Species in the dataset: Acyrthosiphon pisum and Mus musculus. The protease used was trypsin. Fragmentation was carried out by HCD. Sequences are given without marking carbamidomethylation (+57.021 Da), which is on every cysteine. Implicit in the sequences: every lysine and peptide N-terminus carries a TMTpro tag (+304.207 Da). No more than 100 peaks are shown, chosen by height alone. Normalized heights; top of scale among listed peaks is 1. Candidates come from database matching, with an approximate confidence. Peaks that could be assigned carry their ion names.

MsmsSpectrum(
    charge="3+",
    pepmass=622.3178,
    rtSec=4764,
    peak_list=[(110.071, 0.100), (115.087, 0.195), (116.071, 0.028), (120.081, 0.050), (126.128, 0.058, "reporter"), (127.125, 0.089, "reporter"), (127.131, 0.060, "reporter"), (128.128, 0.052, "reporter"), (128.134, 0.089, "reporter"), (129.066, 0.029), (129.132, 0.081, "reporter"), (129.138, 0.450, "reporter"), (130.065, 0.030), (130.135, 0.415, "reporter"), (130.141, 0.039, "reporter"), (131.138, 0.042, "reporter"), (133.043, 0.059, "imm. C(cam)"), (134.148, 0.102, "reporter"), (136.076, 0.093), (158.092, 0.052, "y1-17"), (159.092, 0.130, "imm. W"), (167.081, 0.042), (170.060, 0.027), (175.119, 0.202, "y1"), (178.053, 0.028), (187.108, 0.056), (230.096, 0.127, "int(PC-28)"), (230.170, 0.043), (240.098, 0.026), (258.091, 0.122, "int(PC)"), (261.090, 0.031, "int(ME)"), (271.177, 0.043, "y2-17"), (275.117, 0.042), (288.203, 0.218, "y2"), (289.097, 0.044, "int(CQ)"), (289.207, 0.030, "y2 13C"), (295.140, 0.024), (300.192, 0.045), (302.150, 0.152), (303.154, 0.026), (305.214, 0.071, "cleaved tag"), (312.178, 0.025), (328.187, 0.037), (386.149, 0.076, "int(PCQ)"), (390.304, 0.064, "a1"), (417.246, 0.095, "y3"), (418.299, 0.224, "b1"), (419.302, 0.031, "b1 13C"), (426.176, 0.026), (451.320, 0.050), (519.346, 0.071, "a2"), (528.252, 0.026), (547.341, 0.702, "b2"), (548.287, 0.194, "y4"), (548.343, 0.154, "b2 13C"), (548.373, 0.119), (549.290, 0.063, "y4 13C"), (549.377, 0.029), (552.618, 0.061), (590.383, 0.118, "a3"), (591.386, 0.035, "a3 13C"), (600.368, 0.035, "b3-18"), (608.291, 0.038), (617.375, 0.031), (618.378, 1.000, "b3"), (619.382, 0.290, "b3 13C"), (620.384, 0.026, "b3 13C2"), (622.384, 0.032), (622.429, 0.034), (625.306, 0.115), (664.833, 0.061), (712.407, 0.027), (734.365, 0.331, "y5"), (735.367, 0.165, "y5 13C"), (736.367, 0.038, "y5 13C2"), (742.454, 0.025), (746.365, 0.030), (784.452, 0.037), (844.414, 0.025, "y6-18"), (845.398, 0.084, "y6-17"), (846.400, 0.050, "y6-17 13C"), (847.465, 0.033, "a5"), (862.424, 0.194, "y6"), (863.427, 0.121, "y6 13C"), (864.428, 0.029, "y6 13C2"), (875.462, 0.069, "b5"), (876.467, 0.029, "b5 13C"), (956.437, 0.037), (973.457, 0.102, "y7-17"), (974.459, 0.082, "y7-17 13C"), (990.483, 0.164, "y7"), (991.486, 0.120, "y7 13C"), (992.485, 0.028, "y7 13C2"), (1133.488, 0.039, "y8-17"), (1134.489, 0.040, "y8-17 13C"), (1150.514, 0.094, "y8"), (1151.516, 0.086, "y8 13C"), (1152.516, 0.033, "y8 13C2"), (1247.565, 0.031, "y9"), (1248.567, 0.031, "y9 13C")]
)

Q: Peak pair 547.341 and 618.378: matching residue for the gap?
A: Taking the difference yields 71.037, in agreement with alanine (A), residue mass 71.037.

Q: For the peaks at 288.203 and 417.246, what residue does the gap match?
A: The separation is 129.043, consistent with glutamate (E) at residue mass 129.043.

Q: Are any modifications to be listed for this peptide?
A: No reportable modification.

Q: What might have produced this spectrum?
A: LEAPCQQWMELR
Probability correct: 0.99

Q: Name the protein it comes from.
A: 5-hydroxyisourate hydrolase (Urah, Q9CRB3, Mus musculus), residues 31 to 42.

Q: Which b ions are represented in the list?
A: b1, b2, b3 and b5.

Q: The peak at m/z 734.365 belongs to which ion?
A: That peak, m/z 734.365, is y5: the last 5 residues (WMELR), charge 1+.